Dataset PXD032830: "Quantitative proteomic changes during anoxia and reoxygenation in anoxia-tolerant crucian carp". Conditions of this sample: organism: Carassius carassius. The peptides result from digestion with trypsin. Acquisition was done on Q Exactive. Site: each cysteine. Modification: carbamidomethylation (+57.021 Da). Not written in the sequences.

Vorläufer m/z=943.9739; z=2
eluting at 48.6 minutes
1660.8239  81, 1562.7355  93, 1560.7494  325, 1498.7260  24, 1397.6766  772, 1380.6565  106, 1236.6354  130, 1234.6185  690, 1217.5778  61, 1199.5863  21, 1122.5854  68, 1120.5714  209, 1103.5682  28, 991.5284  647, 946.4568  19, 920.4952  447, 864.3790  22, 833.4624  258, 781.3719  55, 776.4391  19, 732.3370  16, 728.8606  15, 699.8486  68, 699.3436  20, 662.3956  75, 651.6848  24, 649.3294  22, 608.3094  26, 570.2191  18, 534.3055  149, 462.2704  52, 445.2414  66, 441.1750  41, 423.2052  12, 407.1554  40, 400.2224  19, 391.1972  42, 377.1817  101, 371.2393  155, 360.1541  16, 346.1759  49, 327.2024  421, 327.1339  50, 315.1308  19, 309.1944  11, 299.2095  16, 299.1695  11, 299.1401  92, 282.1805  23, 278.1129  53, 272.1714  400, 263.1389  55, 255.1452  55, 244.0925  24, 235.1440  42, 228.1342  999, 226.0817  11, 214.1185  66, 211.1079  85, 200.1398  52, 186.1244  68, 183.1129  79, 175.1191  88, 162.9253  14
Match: INVYYNEASGNKYVPR
Posterior probability: 99%
Elemental formula: C85H127N23O26
Calculated monoisotopic mass: 1885.9323 Da
Matched intensity: 86%
Bonds covered: 14 of 15
Neutral mass: 1885.933 Da
Order not fixed by the main ion series: I1-N2
Marked peaks: 175.12 is y1, 186.12 is NV-CO internal, 200.14 is a2, 211.11 is b2-NH3, 214.12 is NV internal, 226.08 is NE-H2O internal, 228.13 is b2, 235.14 is VY-CO internal, 244.09 is NE internal, 255.15 is y2-NH3, 263.14 is VY internal, 272.17 is y2, 278.11 is YN internal, 299.14 is YY-CO internal, 299.21 is a3, 309.19 is b3-H2O, 315.13 is NEA internal, 327.13 is YY internal, 327.20 is b3, 371.24 is y3, 377.18 is NVY internal, 407.16 is YNE internal, 441.18 is YYN internal, 534.31 is y4, 570.22 is YYNE internal, 662.40 is y5, 699.34 is y12²⁺, 776.44 is y6, 833.46 is y7, 920.50 is y8, 991.53 is y9, 1120.57 is y10, 1217.58 is y11-NH3, 1234.62 is y11, 1380.66 is y12-NH3, 1397.68 is y12, 1560.75 is y13